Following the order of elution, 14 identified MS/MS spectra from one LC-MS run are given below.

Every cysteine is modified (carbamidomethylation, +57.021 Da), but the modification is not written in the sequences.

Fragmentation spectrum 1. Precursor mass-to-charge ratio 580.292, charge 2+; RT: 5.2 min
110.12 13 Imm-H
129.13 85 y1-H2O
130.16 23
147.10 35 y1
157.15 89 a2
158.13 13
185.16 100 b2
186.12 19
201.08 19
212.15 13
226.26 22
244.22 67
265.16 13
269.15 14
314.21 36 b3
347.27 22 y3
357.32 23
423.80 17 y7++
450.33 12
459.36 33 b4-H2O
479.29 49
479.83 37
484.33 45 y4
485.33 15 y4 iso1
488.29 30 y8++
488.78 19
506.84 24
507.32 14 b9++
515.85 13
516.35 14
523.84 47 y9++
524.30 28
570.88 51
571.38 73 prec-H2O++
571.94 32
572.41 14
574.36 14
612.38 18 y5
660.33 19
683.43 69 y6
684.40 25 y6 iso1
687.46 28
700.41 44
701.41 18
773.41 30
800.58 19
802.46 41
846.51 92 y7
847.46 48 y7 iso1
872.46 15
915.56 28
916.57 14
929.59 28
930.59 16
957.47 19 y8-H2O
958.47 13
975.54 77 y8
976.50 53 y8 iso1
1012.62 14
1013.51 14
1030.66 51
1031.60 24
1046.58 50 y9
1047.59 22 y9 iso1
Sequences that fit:
* LAEYAQHAEK | 99%

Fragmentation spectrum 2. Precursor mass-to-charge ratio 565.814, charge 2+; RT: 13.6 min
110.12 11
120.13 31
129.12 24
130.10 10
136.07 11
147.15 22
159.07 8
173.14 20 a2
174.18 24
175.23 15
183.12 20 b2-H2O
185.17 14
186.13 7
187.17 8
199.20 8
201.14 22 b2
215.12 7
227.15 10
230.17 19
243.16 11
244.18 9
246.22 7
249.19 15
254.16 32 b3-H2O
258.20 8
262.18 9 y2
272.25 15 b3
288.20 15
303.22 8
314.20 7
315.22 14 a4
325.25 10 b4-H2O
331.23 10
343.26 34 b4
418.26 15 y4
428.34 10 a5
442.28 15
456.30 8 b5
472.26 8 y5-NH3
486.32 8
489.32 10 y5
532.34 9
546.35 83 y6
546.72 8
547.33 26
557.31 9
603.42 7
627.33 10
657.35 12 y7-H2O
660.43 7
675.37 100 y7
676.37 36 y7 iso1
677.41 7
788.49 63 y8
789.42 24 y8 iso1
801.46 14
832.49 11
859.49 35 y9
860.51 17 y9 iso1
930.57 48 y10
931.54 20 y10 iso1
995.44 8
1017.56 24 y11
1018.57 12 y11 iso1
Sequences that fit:
* LSAALEGAGVSR | 99%

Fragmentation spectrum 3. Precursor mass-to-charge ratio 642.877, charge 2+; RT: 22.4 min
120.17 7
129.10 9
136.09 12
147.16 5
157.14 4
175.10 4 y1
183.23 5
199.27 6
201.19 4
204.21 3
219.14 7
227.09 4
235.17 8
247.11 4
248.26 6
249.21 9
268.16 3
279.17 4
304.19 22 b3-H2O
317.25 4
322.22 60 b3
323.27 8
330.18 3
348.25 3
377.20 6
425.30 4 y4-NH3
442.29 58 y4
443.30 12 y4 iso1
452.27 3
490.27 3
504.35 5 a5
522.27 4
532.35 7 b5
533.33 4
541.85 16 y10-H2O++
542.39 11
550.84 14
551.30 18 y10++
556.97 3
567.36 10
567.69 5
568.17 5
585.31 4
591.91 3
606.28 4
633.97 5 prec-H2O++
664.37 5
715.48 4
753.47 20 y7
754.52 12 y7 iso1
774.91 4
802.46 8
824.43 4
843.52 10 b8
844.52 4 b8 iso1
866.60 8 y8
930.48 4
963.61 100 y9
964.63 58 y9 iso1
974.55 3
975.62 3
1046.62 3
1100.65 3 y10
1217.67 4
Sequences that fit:
* AIHPLPVDPIGR | 99%

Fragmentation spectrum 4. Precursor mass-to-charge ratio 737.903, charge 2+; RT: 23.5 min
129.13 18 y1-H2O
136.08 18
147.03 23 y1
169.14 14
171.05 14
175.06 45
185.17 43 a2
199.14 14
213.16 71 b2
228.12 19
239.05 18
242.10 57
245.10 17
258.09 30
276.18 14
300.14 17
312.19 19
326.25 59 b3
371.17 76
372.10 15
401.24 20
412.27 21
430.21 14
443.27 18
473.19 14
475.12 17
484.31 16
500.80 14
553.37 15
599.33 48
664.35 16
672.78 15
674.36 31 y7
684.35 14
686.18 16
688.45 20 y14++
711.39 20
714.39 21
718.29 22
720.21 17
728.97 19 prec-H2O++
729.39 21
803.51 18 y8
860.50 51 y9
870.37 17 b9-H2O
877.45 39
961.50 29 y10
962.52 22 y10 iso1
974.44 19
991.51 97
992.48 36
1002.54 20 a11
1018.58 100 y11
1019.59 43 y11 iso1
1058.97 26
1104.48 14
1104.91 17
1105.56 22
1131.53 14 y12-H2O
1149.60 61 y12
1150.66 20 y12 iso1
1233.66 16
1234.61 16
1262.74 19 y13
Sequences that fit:
* VLLMGTGESAAQVAK | 99%

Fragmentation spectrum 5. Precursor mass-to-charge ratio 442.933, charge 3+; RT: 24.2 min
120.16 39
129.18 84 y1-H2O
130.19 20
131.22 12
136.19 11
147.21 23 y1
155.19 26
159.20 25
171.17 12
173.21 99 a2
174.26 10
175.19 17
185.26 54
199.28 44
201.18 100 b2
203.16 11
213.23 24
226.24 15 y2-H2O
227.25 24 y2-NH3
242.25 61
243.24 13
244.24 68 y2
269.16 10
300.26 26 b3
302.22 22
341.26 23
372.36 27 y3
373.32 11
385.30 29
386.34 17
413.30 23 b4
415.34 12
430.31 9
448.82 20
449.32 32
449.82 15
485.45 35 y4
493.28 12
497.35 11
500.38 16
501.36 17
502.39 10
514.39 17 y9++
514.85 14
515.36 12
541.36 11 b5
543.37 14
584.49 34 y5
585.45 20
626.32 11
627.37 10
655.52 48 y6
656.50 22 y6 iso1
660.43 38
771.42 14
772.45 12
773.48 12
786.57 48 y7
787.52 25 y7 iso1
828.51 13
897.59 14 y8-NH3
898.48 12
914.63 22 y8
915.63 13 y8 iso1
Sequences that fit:
* AEVLQMAVLKPK | 99%

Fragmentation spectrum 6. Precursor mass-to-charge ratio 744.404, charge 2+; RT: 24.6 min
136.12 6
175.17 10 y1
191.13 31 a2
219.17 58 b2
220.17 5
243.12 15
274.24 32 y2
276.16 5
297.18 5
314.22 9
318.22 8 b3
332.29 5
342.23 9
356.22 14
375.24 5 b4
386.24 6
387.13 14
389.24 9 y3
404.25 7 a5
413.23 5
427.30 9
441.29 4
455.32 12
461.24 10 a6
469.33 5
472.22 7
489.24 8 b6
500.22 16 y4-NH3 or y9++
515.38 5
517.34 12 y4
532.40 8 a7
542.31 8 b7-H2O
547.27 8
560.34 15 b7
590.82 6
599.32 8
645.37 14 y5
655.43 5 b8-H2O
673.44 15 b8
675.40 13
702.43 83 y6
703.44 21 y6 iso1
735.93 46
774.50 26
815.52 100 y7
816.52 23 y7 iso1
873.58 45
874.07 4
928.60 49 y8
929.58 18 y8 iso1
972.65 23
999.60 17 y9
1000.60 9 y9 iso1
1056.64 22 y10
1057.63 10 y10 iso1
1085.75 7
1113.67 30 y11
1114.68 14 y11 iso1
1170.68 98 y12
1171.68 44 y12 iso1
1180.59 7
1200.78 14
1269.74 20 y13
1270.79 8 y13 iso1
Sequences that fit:
* AFVGGGAIIGQQDVR | 99%

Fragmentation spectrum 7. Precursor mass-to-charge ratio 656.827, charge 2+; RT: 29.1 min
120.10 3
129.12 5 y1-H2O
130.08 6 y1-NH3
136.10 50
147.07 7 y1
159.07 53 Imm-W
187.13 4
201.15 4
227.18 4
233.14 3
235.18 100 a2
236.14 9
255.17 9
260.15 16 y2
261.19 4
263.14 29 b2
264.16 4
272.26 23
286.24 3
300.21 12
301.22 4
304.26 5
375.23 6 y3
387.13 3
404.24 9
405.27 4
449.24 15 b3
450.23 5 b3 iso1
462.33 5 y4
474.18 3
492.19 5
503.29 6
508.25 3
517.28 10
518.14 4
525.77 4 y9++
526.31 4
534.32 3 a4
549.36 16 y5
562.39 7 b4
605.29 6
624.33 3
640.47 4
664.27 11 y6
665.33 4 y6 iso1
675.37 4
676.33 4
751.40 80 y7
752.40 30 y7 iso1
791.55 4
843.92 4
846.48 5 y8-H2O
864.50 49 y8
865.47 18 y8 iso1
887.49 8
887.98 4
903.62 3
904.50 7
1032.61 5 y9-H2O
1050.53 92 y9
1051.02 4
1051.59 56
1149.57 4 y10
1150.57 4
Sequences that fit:
* YVWLSDSSDLK | 99%

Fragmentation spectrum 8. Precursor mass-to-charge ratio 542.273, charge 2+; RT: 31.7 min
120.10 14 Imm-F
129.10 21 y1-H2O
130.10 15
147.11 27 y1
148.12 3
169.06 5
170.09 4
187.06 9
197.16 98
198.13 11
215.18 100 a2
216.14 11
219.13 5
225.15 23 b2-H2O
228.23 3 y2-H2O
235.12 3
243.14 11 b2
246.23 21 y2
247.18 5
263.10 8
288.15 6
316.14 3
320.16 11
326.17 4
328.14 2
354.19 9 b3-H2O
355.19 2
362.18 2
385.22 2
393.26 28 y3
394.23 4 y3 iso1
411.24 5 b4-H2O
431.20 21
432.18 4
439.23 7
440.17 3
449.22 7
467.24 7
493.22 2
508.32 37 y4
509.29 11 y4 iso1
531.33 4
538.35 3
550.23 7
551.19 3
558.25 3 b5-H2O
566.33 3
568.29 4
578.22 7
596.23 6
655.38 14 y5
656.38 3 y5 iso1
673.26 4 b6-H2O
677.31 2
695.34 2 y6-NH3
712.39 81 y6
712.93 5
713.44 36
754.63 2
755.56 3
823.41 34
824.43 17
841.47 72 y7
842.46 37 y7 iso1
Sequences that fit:
* EIEGFDFVK | 99%

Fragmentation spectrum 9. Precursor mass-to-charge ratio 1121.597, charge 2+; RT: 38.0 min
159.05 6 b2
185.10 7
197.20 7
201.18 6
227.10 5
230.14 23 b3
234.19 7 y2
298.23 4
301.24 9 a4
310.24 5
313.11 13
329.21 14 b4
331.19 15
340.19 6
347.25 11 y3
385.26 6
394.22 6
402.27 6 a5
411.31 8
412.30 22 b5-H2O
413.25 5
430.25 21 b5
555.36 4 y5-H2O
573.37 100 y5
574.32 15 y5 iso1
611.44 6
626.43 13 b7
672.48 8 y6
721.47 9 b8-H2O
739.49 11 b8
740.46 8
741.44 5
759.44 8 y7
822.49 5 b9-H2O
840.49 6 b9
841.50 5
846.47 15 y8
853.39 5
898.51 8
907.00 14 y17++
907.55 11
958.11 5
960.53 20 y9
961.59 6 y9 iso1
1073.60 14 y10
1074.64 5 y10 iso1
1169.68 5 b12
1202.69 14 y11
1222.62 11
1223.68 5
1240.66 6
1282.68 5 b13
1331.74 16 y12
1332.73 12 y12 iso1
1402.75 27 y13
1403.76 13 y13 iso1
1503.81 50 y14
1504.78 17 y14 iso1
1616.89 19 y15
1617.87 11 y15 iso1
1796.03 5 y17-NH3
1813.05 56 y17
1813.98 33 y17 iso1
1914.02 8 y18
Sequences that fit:
* TGAVTPVLTAEELNSSVPELSK | 99%

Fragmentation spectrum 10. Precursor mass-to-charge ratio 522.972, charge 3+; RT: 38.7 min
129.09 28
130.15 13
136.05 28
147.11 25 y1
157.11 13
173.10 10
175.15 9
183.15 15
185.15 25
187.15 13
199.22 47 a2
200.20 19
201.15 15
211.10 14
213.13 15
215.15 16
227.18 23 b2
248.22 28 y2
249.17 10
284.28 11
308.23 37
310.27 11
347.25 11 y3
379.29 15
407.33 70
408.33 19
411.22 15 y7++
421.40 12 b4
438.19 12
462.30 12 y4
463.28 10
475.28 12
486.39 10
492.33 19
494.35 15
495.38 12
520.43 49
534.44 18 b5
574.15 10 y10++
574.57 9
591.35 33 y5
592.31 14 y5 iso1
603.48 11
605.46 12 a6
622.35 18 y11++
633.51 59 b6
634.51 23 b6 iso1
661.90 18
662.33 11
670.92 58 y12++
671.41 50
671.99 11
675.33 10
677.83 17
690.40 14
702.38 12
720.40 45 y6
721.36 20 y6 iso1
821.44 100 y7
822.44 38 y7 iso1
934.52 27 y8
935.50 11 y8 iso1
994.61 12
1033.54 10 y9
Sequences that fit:
* ILPPLVITEEDVTK | 99%

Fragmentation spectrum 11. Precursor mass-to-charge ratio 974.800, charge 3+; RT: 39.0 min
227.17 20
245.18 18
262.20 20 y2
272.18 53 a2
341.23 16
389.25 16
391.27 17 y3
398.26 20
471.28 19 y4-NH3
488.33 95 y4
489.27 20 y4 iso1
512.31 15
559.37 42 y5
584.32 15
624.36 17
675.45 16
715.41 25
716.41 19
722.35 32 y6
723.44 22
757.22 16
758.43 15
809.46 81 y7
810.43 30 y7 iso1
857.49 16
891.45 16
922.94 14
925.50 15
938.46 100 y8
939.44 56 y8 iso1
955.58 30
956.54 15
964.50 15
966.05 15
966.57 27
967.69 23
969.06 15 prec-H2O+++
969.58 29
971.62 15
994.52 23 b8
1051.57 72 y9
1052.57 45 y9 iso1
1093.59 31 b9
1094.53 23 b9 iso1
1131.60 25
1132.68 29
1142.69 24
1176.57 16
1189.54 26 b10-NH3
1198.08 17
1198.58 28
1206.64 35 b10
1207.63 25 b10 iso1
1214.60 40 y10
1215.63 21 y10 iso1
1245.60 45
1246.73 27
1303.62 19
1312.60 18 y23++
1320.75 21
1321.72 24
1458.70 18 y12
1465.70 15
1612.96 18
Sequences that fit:
* WIEENNHAVISNGPFYLESYAPESR | 99%

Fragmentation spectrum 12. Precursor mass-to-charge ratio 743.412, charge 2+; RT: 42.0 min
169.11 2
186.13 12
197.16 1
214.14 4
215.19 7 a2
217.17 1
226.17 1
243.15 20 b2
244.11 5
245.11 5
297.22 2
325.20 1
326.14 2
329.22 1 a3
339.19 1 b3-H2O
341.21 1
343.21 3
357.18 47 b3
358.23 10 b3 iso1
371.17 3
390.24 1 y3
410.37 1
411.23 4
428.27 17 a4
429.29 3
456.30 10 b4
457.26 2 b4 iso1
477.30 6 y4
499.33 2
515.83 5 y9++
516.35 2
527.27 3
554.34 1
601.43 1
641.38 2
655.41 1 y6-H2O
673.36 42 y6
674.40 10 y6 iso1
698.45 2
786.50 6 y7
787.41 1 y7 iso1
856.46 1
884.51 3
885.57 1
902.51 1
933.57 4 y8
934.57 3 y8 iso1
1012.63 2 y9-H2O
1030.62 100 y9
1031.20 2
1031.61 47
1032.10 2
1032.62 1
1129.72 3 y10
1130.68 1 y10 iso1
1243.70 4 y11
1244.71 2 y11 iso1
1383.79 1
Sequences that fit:
* LENVPFIPVSGWK | 99%

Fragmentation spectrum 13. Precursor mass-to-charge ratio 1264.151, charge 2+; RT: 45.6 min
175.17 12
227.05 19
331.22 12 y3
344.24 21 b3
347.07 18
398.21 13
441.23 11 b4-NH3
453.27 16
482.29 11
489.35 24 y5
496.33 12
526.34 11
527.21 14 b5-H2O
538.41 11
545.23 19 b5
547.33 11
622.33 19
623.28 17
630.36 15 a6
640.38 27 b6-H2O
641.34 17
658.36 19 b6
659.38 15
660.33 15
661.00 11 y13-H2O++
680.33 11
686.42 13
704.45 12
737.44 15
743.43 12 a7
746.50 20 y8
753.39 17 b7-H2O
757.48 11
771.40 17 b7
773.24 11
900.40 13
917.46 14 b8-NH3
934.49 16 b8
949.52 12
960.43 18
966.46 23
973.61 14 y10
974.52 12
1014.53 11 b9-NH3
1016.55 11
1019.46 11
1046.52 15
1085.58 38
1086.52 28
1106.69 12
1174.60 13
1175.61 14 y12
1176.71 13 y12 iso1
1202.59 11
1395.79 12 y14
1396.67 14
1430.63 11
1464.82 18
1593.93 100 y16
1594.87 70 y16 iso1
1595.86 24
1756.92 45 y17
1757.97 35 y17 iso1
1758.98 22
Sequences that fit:
* SQQNSLIYPTGYMANLGSISAIAK | 90%

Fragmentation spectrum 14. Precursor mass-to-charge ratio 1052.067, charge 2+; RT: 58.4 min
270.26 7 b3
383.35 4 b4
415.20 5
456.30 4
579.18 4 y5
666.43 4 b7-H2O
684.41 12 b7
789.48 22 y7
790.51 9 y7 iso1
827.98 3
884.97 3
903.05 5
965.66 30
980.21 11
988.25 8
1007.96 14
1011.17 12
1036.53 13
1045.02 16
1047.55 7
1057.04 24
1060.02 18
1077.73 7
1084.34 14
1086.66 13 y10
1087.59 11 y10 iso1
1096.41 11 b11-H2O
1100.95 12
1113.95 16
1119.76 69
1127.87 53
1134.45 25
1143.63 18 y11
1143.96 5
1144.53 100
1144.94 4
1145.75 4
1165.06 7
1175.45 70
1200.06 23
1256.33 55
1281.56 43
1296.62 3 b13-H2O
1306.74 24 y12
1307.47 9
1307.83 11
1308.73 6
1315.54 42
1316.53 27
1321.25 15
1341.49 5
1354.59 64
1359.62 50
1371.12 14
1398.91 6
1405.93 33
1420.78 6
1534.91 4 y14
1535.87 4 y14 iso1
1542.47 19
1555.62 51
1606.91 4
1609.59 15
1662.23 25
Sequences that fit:
* VGLLDADIYGPSIPLMLGMK | 90%

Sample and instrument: This sample is of Nitrosopumilus maritimus SCM1 origin. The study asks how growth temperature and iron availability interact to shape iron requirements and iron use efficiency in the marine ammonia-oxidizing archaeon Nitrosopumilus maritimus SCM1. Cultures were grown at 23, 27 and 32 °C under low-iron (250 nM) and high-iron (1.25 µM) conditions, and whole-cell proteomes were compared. Conditions of this sample: strain: SCM1; material: whole cells; medium: trace metal clean medium with 1 mM ammonia. Protease: trypsin. Acquisition instrument: Orbitrap Fusion. Expect fragment mass errors of up to 0.5 m/z.